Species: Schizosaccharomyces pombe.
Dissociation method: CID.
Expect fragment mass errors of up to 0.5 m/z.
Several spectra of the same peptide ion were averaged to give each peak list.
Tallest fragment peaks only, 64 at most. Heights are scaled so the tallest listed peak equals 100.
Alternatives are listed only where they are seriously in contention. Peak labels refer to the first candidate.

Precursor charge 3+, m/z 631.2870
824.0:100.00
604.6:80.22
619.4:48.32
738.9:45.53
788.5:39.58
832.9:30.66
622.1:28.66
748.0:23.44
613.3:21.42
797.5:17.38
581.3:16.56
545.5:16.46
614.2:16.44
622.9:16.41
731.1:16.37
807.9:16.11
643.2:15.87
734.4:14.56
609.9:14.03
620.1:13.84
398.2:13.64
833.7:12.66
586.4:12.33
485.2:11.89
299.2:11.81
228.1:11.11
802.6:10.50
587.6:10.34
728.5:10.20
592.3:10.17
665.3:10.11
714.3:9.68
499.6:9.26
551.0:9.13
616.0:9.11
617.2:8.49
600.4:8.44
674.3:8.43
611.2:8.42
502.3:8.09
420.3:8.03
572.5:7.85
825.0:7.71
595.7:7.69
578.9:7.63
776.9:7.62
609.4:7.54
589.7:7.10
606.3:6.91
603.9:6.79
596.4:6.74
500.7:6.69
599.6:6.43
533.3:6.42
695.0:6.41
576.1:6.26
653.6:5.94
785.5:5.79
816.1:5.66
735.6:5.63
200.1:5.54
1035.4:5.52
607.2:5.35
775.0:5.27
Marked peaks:
a2	200.1
b2	228.1
b3	299.2
b4	398.2
y3	485.2
y8++	502.3
y10++	581.3
y4	586.4
b10++	589.7
y5	643.2
y11++	674.3
y6	714.3
y12-H2O++	738.9
y12++	748.0
b14-H2O++	776.9
y13-H2O++	788.5
y13++	797.5
b7	802.6
y14-H2O++	824.0
y14++	832.9
Shortlist:
  NLAVFWASC(+57.02)EAGTYM(+15.99)R, 99%
Modifications: carbamidomethylation on C9 and oxidation on M15; Molecular formula: C83H122N22O25S2; Explained intensity: 43%; Backbone bonds with an ion: 11 of 15; Residues whose order the peaks leave open: N1-L2, C9-E10, Y14-R16